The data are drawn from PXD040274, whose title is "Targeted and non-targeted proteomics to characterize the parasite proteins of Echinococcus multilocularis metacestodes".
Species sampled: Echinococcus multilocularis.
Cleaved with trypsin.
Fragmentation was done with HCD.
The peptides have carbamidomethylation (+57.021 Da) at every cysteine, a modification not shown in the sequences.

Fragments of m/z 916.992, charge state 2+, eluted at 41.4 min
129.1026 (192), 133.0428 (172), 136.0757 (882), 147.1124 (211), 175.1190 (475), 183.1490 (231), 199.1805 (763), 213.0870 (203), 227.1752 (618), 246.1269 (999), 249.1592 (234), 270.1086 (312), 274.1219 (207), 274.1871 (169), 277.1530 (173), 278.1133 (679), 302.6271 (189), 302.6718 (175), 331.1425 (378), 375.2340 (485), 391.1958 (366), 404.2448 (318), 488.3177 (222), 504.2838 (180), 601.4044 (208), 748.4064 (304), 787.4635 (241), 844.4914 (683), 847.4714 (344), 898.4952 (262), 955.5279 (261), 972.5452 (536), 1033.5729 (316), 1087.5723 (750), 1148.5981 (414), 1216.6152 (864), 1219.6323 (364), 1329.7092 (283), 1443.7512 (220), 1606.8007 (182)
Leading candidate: LIYNLEDQGGELLSLR
Estimated confidence: 99%
Other contenders: nothing close
Chemical formula: C81H133N21O27 | Calculated mass: 1831.9680 Da | Protein match: histidine--tRNA ligase (EmuJ_001008100, A0A068YCT0) | Residues whose order the peaks leave open: G10-E11, S14-L15
Peak annotations:
175.1190 y_1 +R
375.2340 y_3 +SL
488.3177 y_4 +L
601.4044 y_5 +L
787.4635 y_7 +GE
844.4914 y_8 +G
972.5452 y_9 +Q
1087.5723 y_10 +D
1216.6152 y_11 +E
1329.7092 y_12 +L
1443.7512 y_13 +N
1606.8007 y_14 +Y
227.1752 b_2 +LI
504.2838 b_4 +YN
955.5279 y_9-17
199.1805 a_2
249.1592 internal IY-28
277.1530 internal IY
278.1133 internal YN
391.1958 internal IYN
136.0757 imm. Y